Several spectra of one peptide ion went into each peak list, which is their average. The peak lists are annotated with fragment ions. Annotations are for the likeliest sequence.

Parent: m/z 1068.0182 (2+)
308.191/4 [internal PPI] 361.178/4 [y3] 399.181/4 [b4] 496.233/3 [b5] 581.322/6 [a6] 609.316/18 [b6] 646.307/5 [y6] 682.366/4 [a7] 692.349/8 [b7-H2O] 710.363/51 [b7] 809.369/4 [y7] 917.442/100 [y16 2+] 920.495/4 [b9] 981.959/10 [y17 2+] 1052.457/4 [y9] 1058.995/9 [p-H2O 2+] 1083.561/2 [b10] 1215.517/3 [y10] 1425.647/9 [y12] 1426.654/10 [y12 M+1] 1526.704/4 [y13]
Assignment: ATEPPITPIYNEYGEVEGR
Assignment confidence: 0.99
Modified residues: none; Calculated mass: 2134.0219 Da; Intensity explained: 100%; Backbone bonds with an ion: 11 of 18; Order not fixed by the main ion series: A1-T2, P8-I9, N11-E12, G14-V16, E17-R19

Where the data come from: Taxon: Zea mays. Ion dissociation was performed by CID.